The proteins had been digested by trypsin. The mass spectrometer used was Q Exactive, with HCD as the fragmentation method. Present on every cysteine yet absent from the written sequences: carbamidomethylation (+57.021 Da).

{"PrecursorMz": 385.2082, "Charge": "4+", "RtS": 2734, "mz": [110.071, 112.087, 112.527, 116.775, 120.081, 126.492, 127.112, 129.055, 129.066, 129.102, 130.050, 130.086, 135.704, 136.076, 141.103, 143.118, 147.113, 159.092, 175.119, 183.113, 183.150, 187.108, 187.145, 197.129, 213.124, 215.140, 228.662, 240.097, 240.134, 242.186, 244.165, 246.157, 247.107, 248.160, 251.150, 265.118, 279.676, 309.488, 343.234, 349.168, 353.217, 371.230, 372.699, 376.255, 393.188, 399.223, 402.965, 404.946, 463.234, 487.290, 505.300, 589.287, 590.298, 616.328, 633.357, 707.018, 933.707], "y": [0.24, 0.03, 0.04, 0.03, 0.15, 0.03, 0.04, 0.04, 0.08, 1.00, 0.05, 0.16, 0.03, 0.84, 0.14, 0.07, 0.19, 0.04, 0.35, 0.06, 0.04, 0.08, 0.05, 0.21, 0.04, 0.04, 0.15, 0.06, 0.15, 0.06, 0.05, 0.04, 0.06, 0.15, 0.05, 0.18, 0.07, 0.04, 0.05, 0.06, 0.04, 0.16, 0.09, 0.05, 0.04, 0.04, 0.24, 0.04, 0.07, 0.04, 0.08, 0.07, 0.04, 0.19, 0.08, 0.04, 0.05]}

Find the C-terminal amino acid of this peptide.
Lysine [K].

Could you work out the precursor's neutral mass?
By the relation M = (m/z − 1.00728) × 4, M is 1536.804 Da.

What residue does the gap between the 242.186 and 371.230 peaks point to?
That is a gap of 129.044, so it matches glutamate (E) (residue mass 129.043).

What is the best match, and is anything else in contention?
LKEIEYEQEKTK
Est. probability: 99%

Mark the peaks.
129.102 y1-H2O, 130.086 y1-NH3, 136.076 imm(Y), 147.113 y1, 242.186 b2, 248.160 y2, 343.234 a3, 353.217 b3-H2O, 371.230 b3, 372.699 y6-H2O 2+, 376.255 y3, 463.234 y7 2+, 487.290 y4-H2O, 505.300 y4, 616.328 y5-NH3, 633.357 y5

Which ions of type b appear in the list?
b2 and b3.

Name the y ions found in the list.
y1, y2, y3, y4, y5 and y7.

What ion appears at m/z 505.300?
The ion y4 accounts for m/z 505.300: the last 4 residues (EKTK), charge 1+.

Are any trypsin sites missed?
2 missed: after K2 and K10.